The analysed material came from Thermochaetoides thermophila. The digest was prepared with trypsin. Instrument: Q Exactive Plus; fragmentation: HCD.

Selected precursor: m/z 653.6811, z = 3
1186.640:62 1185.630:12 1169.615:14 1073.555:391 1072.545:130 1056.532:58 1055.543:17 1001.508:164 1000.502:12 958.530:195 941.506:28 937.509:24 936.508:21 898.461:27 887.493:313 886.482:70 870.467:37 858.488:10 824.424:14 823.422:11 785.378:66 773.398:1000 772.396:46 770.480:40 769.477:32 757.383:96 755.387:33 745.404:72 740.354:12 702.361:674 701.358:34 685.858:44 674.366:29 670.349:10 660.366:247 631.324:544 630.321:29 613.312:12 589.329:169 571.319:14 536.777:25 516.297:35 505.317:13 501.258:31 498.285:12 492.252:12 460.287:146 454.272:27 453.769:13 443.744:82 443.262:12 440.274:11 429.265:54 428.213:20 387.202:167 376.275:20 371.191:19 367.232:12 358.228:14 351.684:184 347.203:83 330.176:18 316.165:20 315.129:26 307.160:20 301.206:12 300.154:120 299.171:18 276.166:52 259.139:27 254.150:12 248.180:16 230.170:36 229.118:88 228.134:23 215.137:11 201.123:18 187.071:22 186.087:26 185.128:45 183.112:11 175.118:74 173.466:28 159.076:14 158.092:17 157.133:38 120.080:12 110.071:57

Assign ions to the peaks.
| m/z | ion |
|---|---|
| 175.118 | y1 |
| 276.166 | y2 |
| 347.203 | y3 |
| 460.287 | y4 |
| 589.329 | y5 |
| 660.366 | y6 |
| 887.493 | y8 |
| 958.530 | y9 |
| 1073.555 | y10 |
| 1186.640 | y11 |
| 301.206 | b1 |
| 358.228 | b2 |
| 429.265 | b3 |
| 516.297 | b4 |
| 631.324 | b5 |
| 702.361 | b6 |
| 773.398 | b7 |
| 886.482 | b8 |
| 1001.508 | b9 |
| 1072.545 | b10 |
| 1185.630 | b11 |
| 158.092 | y1-NH3 |
| 259.139 | y2-NH3 |
| 330.176 | y3-NH3 |
| 443.262 | y4-NH3 |
| 571.319 | y5-H2O |
| 757.383 | y7-NH3 |
| 870.467 | y8-NH3 |
| 941.506 | y9-NH3 |
| 1055.543 | y10-H2O |
| 1056.532 | y10-NH3 |
| 1169.615 | y11-NH3 |
| 498.285 | b4-H2O |
| 613.312 | b5-H2O |
| 755.387 | b7-H2O |
| 674.366 | a6 |
| 745.404 | a7 |
| 858.488 | a8 |
| 157.133 | int. AL-CO |
| 159.076 | int. AS |
| 185.128 | int. AL |
| 186.087 | int. NA |
| 187.071 | int. DA |
| 201.123 | int. LD-CO |
| 228.134 | int. LN |
| 229.118 | int. LD |
| 299.171 | int. ALN |
| 300.154 | int. ALD |
| 315.129 | int. NAE |
| 371.191 | int. DAAL |
| 428.213 | int. LNAE |
| 230.170 | tag ion |

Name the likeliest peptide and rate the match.
(+229.16)-AGASDAALDALNAELATR
Probability correct: 99%